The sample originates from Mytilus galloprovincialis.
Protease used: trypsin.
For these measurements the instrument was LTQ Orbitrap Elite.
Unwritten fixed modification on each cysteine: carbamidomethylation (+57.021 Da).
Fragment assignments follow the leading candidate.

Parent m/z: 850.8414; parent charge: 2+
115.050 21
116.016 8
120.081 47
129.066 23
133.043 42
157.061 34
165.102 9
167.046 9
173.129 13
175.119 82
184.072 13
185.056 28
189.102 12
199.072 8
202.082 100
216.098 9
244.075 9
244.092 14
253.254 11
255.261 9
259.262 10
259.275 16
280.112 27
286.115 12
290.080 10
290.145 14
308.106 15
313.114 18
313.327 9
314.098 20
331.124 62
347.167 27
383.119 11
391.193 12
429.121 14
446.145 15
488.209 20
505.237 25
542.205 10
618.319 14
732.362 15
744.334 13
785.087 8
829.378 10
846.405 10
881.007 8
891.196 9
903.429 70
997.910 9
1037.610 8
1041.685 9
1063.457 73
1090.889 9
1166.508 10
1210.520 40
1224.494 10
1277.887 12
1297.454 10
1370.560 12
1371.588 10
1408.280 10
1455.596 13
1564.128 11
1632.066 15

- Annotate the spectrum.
  175.119 y1 | 290.145 y2 | 391.193 y3 | 505.237 y4 | 618.319 y5 | 732.362 y6 | 846.405 y7 | 903.429 y8 | 1063.457 y9 | 1210.520 y10 | 1370.560 y11 | 202.082 b2 | 331.124 b3 | 488.209 y4-NH3 | 829.378 y7-NH3 | 184.072 b2-H2O | 185.056 b2-NH3 | 313.114 b3-H2O | 314.098 b3-NH3 | 216.098 NT internal | 244.092 NE internal | 280.112 CF-CO internal | 286.115 GNN internal | 290.080 EC internal | 308.106 CF internal | 446.145 CGNN internal | 120.081 immonium F | 133.043 immonium C(cam)

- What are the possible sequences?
  - SNECFCGNNLNTDR (confidence 99%)